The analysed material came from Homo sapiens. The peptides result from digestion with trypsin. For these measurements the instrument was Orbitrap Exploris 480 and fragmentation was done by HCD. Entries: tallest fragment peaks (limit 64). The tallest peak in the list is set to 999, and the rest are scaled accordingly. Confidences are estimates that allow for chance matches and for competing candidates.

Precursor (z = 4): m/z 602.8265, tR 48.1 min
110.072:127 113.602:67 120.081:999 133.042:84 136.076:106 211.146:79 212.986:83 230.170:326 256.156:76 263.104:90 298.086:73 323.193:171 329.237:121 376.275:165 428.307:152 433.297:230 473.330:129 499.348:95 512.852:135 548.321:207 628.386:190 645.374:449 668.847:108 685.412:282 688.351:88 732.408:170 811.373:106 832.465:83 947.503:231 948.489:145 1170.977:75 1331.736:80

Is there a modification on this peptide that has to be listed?
Yes. To be listed: a TMT 6/10/11-plex tag on the N-terminus and a TMT 6/10/11-plex tag on K19.

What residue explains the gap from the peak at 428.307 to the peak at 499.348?
Peak-to-peak difference 71.041; matches alanine (A), residue mass 71.037.

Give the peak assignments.
376.275 [y1], 433.297 [y2], 548.321 [y3], 645.374 [y4], 323.193 [y4++], 732.408 [y5], 329.237 [b1], 428.307 [b2], 499.348 [b3], 628.386 [b4], 685.412 [b5], 832.465 [b6], 947.503 [b7], 263.104 [internal FD], 120.081 [F immonium], 230.170 [cleaved tag]

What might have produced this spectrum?
1. (tmt)-VVAEGFDFANGINISPDGK(tmt): 99%

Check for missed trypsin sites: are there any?
No missed sites.

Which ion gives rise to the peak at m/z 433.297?
Ion y2 is the peak at m/z 433.297: the last 2 residues (GK), charge 1+.

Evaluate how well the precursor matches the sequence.
With a calculated m/z of 602.8270, the error comes to -0.8 ppm.

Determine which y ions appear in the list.
y1, y2, y3, y4 and y5.